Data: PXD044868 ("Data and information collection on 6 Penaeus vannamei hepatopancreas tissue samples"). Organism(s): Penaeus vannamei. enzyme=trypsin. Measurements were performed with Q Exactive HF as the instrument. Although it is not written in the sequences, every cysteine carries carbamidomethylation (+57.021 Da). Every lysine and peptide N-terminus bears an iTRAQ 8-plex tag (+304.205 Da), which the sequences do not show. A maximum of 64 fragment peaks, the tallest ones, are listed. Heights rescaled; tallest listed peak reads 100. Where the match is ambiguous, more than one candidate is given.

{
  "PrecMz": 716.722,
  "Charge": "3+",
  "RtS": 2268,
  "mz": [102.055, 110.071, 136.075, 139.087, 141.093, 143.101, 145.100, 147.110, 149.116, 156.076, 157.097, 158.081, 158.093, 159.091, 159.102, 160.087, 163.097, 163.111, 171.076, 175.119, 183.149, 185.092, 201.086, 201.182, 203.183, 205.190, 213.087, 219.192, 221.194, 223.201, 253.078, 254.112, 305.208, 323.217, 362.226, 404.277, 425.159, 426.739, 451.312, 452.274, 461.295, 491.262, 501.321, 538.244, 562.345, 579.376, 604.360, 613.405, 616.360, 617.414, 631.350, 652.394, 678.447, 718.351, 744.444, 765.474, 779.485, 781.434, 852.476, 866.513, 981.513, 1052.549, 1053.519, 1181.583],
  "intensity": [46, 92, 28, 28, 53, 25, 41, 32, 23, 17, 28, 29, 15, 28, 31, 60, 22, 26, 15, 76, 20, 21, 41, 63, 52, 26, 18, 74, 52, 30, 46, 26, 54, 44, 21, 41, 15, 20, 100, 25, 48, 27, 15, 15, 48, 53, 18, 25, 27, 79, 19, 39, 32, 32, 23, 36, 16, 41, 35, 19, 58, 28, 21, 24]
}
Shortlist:
- FTVEAEAETTSVQK | confident
Modifications: only the fixed ones
Cleavages seen: 12 of 13
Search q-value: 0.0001
Protein: Integrin alpha 8 (C7M84_014185, A0A3R7QHL0)
Location: 782-795
Observed mass: 2147.144 Da
Specificity: one end was not made by the enzyme
Peak assignments:
E immonium 102.06
tag ion 305.21
y1 451.31
b1 452.27
y2-NH3 562.35
y2 579.38
b3 652.39
y3 678.45
y4 765.47
b4 781.43
b5 852.48
y5 866.51
b6 981.51
b7 1052.55
b8 1181.58